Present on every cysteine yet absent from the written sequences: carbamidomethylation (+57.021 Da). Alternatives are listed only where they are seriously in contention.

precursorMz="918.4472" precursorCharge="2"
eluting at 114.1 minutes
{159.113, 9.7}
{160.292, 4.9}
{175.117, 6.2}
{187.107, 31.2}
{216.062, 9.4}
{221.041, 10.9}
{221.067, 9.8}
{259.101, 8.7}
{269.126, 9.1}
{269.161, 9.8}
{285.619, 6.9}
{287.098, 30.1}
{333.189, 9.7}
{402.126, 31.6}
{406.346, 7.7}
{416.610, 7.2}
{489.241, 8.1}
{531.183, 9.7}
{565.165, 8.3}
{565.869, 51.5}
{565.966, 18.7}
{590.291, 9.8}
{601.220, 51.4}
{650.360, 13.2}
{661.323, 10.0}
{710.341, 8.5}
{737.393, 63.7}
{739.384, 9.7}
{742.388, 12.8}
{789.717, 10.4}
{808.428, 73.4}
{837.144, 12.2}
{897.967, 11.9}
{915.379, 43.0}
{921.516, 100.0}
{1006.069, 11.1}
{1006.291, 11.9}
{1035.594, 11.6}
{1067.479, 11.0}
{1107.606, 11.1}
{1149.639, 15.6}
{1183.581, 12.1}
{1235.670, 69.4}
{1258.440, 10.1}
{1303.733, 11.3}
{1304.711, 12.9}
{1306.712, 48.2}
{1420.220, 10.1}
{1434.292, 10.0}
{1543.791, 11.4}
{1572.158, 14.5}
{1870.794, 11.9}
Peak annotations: 175.117 is y1; 333.189 is y3; 650.360 is y6; 737.393 is y7; 808.428 is y8; 921.516 is y9; 1235.670 is y12; 1306.712 is y13; 216.062 is b2; 287.098 is b3; 402.126 is b4; 601.220 is b6; 915.379 is b9; 259.101 is a3
Match: (carb)-GDADQASNILASFGLSAR
Probability correct: 99%
Chemical formula: C76H122N24O29; Monoisotopic mass: 1834.8810 Da; Explained intensity: 55%; Cleavages seen: 11 of 17; Source protein: Matrin-3 (MATR3, P43243); Measured neutral mass: 1834.880 Da; Residues whose order the peaks leave open: G1-D2, S7-I9, F13-L15, S16-A17

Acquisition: Derived from Homo sapiens. The sample: strain: NB4; material: cells; medium: RPMI-1640; method: label-free nanoLC-MS/MS, Q Exactive, Top10 HCD. Peptides were generated by digestion with trypsin. The method of fragmentation was HCD.